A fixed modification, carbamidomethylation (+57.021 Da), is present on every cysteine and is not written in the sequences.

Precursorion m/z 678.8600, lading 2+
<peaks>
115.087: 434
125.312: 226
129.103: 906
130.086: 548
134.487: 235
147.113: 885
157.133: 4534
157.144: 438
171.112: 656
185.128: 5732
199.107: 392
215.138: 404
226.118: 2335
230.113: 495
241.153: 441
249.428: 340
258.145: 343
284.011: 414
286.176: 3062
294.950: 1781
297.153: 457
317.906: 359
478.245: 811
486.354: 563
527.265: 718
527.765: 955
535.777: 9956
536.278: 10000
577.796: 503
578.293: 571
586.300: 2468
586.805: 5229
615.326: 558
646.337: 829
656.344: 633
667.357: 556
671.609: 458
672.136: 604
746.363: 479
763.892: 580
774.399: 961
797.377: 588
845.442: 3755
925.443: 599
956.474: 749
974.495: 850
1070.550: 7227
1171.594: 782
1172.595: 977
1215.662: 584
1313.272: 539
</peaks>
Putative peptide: AITPQAQEELQK isolated at M+1, fairly confident
Chemical formula: C58H98N16O21
Explained intensity: 82%
Bond coverage: 6 of 11
Taxon: Homo sapiens
Stretches of unproven order: A1-I2, P4-Q5, E8-Q11
Peak annotations:
mz,ion
129.103,y1-H2O
130.086,y1-NH3
147.113,y1
157.133,a2
171.112,int TP-CO
185.128,b2
199.107,int TP
215.138,int IT
226.118,int PQ
258.145,y2-NH3
286.176,b3
478.245,y8-H2O++
527.265,y9-NH3++
527.765,y9-NH3++ 13C
535.777,y9++
536.278,y9++ 13C
586.300,y10++
586.805,y10++ 13C
646.337,y5
774.399,y6
845.442,y7
956.474,y8-NH3
1070.550,y9
1171.594,y10
1172.595,y10 13C

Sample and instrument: Derived from Homo sapiens. Digestion: trypsin. The technique used to fragment the peptides was HCD.